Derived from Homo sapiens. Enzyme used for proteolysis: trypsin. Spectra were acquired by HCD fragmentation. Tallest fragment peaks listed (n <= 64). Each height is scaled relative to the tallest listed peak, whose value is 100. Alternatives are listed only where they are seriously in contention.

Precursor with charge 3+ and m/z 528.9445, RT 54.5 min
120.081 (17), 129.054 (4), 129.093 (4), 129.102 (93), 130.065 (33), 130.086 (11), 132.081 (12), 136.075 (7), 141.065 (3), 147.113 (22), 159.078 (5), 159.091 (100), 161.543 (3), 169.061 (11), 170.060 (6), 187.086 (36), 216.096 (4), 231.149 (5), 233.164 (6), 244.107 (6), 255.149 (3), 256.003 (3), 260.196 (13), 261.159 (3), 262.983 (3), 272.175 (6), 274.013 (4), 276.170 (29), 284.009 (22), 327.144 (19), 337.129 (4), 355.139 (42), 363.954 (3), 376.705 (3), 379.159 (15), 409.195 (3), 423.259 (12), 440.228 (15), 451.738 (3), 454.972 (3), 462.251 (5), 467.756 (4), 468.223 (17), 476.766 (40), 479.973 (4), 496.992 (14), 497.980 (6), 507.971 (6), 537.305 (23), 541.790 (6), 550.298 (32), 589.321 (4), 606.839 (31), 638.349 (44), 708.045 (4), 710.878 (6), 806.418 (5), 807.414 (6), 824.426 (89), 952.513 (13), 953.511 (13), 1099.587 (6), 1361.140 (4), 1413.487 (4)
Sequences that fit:
1. EGWLFKWTNYIK: almost certain, 99%
Mods: none
Formula: C79H109N17O18
Share of listed intensity explained: 74%
Protein match: Oxysterol-binding protein 1 (OSBP, P22059)
Location: 92-103
Order not shown by the fragments: E1-W3
Explained peaks: 147.113 (y1) | 260.196 (y2) | 423.259 (y3) | 537.305 (y4) | 638.349 (y5) | 824.426 (y6) | 952.513 (y7) | 476.766 (y7^2+) | 1099.587 (y8) | 550.298 (y8^2+) | 606.839 (y9^2+) | 129.102 (y1-H2O) | 130.086 (y1-NH3) | 806.418 (y6-H2O) | 467.756 (y7-H2O^2+) | 541.790 (y8-NH3^2+) | 169.061 (b2-H2O) | 355.139 (b3-H2O) | 468.223 (b4-H2O) | 159.078 (a2) | 216.096 (TN internal) | 233.164 (LF-CO internal) | 244.107 (GW internal) | 261.159 (LF internal) | 276.170 (FK internal) | 379.159 (TNY internal) | 462.251 (FKW internal) | 120.081 (immonium F) | 136.075 (immonium Y) | 159.091 (immonium W) | 953.511 (y7 iso1)